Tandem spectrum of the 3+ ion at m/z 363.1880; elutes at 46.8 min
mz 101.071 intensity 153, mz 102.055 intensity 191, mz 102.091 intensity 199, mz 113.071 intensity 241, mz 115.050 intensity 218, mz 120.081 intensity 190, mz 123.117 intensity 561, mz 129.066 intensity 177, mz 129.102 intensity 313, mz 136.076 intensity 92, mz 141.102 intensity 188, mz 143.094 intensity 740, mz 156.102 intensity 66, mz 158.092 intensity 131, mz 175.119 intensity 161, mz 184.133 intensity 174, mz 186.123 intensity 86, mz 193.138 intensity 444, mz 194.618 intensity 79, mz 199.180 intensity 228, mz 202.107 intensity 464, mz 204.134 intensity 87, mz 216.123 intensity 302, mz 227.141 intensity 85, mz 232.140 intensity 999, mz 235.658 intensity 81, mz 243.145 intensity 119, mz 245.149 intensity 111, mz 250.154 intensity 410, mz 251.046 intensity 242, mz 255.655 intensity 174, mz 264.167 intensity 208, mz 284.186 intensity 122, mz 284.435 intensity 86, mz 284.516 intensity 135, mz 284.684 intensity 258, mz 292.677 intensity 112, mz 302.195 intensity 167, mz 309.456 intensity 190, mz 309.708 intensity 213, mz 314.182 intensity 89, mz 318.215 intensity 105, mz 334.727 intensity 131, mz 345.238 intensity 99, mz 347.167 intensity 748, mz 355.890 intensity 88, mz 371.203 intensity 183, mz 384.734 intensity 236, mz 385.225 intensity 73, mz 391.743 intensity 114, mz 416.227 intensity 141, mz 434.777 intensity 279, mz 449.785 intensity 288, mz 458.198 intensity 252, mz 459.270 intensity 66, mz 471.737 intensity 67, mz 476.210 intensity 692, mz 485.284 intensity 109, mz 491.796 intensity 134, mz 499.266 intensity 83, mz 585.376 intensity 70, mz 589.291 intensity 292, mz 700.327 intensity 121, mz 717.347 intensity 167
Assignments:
- a2, 101.071
- imm E, 102.055
- b2, 129.066
- y1-NH3, 158.092
- y1, 175.119
- y2, 232.140
- y3, 347.167
- b3, 371.203
- y4-H2O, 458.198
- y7-NH3++, 471.737
- y4, 476.210
- b4, 499.266
- y5, 589.291
- y6-NH3, 700.327
- y6, 717.347
Peptide call: AGK(+114.04)QLEDGR
Certainty: high, 99%
Could also be: none
Formula: C43H74N16O17; Theoretical neutral mass: 1086.5418 Da; Precursor mass error: +0.4 ppm; Backbone bonds with an ion: 7 of 8; Termini: one end was not made by the enzyme; Order not fixed by the main ion series: A1-G2

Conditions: Species of origin: Arabidopsis thaliana. Sample conditions: material: seedling; treatment: dexamethasone (DEX); dose: 10 uM; time: 6 h; medium: Murashige and Skoog medium; extract: ubiquitin remnant (K-ε-GG) peptide immunoprecipitation. Proteolysis was carried out with trypsin. The mass spectrometer used was Q Exactive Plus, with HCD as the fragmentation method.